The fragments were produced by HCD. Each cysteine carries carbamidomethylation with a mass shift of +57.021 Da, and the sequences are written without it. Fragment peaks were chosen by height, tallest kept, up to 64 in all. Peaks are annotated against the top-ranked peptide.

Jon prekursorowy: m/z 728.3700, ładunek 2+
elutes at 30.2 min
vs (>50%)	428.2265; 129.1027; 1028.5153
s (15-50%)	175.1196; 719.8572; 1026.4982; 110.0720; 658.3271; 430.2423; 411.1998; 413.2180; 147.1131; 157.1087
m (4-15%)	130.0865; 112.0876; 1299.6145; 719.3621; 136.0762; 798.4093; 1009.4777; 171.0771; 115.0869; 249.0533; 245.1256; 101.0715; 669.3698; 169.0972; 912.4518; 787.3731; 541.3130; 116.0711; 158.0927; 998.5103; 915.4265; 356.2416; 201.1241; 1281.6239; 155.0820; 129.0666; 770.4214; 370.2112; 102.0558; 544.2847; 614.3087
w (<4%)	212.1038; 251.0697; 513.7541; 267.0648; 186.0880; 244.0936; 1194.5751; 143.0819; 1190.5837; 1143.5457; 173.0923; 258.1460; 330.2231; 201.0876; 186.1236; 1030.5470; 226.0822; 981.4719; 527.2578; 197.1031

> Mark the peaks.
{"175.1196": "y1+", "430.2423": "y4+", "544.2847": "y5+", "658.3271": "y6+", "787.3731": "y7+", "915.4265": "y8+", "1028.5153": "y9+", "1143.5457": "y10+", "428.2265": "b4+", "541.3130": "b5+", "669.3698": "b6+", "798.4093": "b7+", "912.4518": "b8+", "1026.4982": "b9+", "513.7541": "b9++", "1281.6239": "b12+", "157.1087": "y1-H2O+", "158.0927": "y1-NH3+", "245.1256": "y2-NH3+", "413.2180": "y4-NH3+", "527.2578": "y5-NH3+", "197.1031": "b2-NH3+", "411.1998": "b4-NH3+", "1009.4777": "b9-NH3+", "770.4214": "a7+", "998.5103": "a9+", "719.3621": "prec-H2O++", "719.8572": "prec-NH3++", "169.0972": "int PA", "212.1038": "int NP", "226.0822": "int EN-H2O", "244.0936": "int EN", "101.0715": "imm. Q", "102.0558": "imm. E", "112.0876": "imm. R-NH3"}

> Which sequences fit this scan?
RGVDLQENNPASR
Confidence in the match: firm, 99%
Not ruled out: none found

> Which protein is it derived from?
Ras-related protein Rab-5C (RAB5C, P51148), residues 198 to 210.

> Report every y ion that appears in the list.
y1, y4, y5, y6, y7, y8, y9 and y10.